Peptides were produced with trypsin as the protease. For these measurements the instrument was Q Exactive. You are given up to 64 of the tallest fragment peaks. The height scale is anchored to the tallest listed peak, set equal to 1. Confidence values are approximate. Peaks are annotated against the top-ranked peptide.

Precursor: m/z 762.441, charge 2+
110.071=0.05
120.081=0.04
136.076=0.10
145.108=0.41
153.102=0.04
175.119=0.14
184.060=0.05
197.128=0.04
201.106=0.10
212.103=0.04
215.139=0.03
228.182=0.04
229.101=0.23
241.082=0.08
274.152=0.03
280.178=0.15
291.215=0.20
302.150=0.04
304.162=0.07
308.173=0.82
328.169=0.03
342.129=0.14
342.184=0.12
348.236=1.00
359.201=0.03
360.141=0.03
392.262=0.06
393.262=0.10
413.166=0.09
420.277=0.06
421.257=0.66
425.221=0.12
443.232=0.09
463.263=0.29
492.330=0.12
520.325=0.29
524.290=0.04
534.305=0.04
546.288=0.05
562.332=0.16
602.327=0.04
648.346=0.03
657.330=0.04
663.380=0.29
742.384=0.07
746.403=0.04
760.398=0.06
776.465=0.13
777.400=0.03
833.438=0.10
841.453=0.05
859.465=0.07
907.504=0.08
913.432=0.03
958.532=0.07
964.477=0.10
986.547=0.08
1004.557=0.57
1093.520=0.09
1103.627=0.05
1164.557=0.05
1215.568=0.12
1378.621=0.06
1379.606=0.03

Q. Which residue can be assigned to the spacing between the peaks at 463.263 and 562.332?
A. Taking the difference yields 99.069, in agreement with valine (V), residue mass 99.068.

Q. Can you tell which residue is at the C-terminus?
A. Lysine, symbol K.

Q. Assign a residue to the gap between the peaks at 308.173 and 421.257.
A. Gap: 113.084 | Match: leucine or isoleucine (L/I) | Residue mass: 113.084

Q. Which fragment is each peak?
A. y1 +K(itraq4) at 291.215 | y2 +G at 348.236 | y3 +D at 463.263 | y4 +V at 562.332 | y5 +T at 663.380 | y6 +I at 776.465 | y7 +M at 907.504 | y8 +P at 1004.557 | y9 +V at 1103.627 | b1 +(itraq4)-Y at 308.173 | b2 +I at 421.257 | b3 +V at 520.325 | y8-H2O at 986.547 | a1 at 280.178 | a2 at 393.262 | a3 at 492.330 | VP internal at 197.128 | PM-CO internal at 201.106 | IT internal at 215.139 | PM internal at 229.101 | VPM internal at 328.169 | PMI internal at 342.184 | PMIT internal at 443.232 | PMITVD internal at 657.330 | immonium Y at 136.076 | cleaved tag at 145.108

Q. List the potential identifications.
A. (itraq4)-YIVPMITVDGK(itraq4)
Confidence in the match: firm, 99%